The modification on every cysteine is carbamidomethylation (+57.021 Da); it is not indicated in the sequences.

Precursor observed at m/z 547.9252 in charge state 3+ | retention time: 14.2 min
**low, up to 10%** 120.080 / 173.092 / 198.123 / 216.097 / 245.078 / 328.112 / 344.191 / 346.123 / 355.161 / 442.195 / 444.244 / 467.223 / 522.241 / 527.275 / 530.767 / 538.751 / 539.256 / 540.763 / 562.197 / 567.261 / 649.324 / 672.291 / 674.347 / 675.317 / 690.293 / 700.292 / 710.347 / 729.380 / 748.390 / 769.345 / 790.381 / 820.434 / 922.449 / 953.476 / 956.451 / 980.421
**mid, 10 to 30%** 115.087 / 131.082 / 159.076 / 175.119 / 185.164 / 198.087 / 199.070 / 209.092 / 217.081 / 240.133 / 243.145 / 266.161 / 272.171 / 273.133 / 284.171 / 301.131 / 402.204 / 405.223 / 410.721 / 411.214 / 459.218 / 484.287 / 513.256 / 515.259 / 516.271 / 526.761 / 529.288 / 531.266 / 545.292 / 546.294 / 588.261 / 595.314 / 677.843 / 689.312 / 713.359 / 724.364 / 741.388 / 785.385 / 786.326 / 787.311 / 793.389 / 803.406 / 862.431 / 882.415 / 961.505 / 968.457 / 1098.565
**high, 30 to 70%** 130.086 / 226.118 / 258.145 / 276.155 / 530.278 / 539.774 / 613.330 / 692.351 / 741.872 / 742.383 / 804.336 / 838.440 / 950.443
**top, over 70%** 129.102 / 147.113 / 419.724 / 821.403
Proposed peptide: NKTDETDPQESLHK - 0.90
Modifications: none
Matched intensity: 41%
Bond coverage: 11 of 13
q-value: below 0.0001
Protein match: Translation initiation factor eIF2B subunit beta (100116522, A0A7M7G2X7)
Measured neutral mass: 1640.754 Da
Stretches of unproven order: N1-K2, S11-L12
Peak identities:
129.102	y1-H2O
130.086	y1-NH3
147.113	y1
226.118	b2-NH3
243.145	b2
266.161	y2-H2O
284.171	y2
328.112	int TDE-H2O
344.191	b3
346.123	int TDE
355.161	int PQE
410.721	y7-H2O^2
411.214	y7-NH3^2
419.724	y7^2
442.195	b4-NH3
459.218	b4
467.223	int ESLH
484.287	y4
588.261	b5
595.314	y5-H2O
613.330	y5
689.312	b6
724.364	y6-NH3
741.388	y6
786.326	b7-H2O
787.311	b7-NH3
804.336	b7
820.434	y7-H2O
838.440	y7

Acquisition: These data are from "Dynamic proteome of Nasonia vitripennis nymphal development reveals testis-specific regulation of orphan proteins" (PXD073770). Source species: Nasonia vitripennis. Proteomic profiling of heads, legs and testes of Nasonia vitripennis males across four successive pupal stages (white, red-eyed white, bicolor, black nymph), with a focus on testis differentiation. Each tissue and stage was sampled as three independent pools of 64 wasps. Digestion: trypsin. Analysis was carried out on Q Exactive HF.